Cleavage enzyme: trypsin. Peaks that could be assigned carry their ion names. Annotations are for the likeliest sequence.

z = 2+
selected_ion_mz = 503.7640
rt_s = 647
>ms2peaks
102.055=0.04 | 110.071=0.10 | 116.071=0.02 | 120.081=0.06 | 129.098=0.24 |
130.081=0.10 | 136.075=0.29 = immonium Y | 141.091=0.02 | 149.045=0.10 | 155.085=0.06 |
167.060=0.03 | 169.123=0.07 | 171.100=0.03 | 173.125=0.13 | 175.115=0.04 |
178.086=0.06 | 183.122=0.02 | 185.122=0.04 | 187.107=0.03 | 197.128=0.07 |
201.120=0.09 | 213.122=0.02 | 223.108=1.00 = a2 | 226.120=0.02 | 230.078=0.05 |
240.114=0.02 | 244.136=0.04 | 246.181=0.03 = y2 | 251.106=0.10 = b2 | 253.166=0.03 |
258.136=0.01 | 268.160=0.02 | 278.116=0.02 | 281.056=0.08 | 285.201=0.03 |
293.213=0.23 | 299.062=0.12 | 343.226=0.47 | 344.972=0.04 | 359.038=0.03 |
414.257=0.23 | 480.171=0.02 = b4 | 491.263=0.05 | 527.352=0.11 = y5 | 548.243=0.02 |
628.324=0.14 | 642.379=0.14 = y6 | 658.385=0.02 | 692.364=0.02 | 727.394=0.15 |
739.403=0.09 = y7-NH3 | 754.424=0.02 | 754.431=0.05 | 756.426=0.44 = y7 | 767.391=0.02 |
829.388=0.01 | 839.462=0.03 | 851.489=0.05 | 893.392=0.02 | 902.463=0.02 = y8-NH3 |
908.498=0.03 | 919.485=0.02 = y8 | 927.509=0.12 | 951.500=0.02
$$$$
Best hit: SYNDIAPVK
Estimated confidence: 99%
Alternatives: none found
Formula: C45H71N11O15 | Mass error: +0.3 ppm | Explained intensity: 39% | Backbone bonds with an ion: 5 of 8 | Observed mass: 1005.513 Da